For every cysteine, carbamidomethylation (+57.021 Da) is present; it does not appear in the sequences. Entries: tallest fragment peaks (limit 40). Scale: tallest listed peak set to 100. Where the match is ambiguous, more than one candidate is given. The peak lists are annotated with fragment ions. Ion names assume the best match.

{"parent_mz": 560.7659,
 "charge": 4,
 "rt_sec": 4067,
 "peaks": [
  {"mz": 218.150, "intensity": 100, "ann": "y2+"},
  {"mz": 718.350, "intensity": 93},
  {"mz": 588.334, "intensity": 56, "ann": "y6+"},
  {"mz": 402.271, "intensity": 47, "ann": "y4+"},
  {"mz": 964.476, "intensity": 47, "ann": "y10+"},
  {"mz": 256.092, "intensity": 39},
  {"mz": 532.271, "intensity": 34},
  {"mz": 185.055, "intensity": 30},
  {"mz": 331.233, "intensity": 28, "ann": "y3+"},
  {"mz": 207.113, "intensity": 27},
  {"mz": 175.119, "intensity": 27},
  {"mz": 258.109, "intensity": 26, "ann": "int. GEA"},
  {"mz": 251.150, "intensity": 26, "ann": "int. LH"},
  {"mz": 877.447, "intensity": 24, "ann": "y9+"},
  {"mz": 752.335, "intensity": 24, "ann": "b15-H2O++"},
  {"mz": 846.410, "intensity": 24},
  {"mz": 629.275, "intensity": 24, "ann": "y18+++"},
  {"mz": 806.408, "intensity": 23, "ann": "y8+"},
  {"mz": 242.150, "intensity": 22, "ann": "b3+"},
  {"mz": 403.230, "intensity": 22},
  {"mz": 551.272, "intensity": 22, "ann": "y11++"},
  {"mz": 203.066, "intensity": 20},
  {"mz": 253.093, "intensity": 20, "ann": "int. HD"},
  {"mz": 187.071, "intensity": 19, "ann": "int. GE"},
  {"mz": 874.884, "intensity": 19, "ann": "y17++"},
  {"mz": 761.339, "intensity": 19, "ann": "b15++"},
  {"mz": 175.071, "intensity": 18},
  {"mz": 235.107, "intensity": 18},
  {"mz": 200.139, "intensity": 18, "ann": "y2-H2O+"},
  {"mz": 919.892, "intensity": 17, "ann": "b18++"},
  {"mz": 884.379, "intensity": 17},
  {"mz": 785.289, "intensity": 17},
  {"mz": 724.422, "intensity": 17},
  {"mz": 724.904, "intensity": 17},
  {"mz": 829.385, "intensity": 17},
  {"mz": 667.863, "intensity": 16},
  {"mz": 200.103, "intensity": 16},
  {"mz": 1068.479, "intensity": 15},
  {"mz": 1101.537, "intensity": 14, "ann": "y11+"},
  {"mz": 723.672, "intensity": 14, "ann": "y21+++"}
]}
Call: AGLLHDDCGTVHSASMGEAIAK (high)
Chemical formula: C92H150N28O33S2
Calculated monoisotopic mass: 2239.0362 Da
Backbone bonds with an ion: 13 of 21
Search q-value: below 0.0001
Source protein: Dihydroxy-acid dehydratase (ilvD, Q5LN98)
Position in protein: 343-364
Order not fixed by the main ion series: G2-L3, D6-V11, G17-E18, A21-K22
Likely co-fragmented peptide: DSAQWELDR, 2+, precursor 560.26. Ions: 175.12 -> y1+, 203.07 -> b2+, 403.23 -> y3+, 532.27 -> y4+, 718.35 -> y5+, 846.41 -> y6+

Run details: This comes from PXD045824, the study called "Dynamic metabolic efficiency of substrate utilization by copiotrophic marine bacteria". The study covers Alteromonas macleodii and Ruegeria pomeroyi DSS-3. The sample: strain: DSS-3; material: cells; medium: acetate. The sample was digested using trypsin. Mass spectrometer used: Orbitrap Fusion.